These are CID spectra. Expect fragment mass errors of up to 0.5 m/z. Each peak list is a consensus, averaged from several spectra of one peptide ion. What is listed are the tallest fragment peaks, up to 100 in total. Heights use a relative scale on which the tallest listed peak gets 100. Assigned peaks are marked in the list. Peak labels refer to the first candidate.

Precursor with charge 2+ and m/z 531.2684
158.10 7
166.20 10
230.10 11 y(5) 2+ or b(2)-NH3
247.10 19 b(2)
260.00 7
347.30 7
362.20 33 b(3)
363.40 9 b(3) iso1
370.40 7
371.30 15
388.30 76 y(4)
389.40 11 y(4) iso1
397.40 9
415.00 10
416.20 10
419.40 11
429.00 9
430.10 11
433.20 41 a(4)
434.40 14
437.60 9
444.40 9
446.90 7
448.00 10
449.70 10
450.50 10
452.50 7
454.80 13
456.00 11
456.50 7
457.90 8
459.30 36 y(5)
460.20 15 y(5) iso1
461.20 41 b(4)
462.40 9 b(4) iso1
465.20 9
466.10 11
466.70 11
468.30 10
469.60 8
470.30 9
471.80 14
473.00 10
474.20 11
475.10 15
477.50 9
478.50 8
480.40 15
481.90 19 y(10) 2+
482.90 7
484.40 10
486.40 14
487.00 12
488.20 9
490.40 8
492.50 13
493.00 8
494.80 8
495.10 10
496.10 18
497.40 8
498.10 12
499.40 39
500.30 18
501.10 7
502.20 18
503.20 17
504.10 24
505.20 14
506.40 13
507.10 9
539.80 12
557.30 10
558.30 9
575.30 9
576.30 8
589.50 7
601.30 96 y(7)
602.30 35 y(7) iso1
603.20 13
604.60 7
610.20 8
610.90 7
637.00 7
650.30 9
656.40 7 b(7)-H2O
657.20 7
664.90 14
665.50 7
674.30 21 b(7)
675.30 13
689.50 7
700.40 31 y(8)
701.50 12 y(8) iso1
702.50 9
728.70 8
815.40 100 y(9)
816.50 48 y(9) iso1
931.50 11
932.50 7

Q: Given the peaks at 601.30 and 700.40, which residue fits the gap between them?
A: The difference is 99.10, which corresponds to valine (V), residue mass 99.07.

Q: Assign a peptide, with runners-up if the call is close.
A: VM[Oxidation]DVAAAPGSK
Probability: 99%
Alternative assignments: none in contention

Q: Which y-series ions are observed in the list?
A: y4, y5, y7, y8, y9 and y10.

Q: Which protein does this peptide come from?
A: Ribosomal RNA small subunit methyltransferase F (rsmF, P76273), residues 121 to 131.